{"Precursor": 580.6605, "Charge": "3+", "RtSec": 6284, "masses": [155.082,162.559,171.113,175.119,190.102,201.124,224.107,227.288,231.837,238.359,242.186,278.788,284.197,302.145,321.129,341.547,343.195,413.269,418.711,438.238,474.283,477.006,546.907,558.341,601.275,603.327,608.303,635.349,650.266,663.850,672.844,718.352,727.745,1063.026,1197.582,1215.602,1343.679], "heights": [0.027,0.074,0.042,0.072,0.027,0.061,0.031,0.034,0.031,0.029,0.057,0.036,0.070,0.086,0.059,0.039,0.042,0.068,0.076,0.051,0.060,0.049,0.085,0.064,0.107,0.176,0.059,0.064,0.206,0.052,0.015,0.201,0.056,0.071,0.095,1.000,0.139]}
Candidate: LGIIKPGLTEDELWR [99%]
Mods: none
Elemental formula: C80H130N20O23
Explained intensity: 53%
Bonds covered: 7 of 14
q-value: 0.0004
Protein: Sidoreflexin (LOC113057150, A0A6P6L6A2)
Observed mass: 1738.960 Da
Order not fixed by the main ion series: L1-G2, I4-K5, P6-E10, L13-W14
Fragment ions: {"y(1)": 175.119, "y(3)": 474.283, "y(4)": 603.327, "y(5)": 718.352, "y(10)": 1215.602, "y(10)++": 608.303, "b(2)": 171.113, "b(3)": 284.197, "y(10)-H2O": 1197.582, "internal PG": 155.082, "internal IK": 242.186}

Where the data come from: Sample from Carassius carassius. Conditions of this sample: material: brain; extract: phosphopeptides (TiO2 enrichment). For digestion, trypsin was used. MS/MS acquired on Q Exactive.